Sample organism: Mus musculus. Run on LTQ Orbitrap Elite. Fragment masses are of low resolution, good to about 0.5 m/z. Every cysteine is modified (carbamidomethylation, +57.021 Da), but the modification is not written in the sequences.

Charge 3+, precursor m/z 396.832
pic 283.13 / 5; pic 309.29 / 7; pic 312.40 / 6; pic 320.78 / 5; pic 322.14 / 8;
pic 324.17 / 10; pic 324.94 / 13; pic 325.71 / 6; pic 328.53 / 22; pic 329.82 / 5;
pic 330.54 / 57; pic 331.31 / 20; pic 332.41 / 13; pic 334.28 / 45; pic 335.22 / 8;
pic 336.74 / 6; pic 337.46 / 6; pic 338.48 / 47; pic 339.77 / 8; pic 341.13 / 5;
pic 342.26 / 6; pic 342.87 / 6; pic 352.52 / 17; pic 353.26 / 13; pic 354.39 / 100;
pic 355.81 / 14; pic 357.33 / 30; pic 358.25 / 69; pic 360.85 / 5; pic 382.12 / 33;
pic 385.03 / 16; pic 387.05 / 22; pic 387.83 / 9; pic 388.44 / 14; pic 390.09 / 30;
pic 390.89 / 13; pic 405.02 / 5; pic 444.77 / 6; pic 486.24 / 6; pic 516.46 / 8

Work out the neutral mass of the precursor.
1187.474 Da [(m/z − 1.00728) × 3].

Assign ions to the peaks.
342.26 is y_2, 382.12 is b_3, 354.39 is y_5++ or a_3, 358.25 is y_3-H3PO4 or b_6-H2O++

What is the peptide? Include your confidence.
SFFVDHNS(+79.97)R 0.85

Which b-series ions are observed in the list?
b3.

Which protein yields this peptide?
E3 ubiquitin-protein ligase HECW1 (Hecw1, Q8K4P8), residues 1032 to 1040.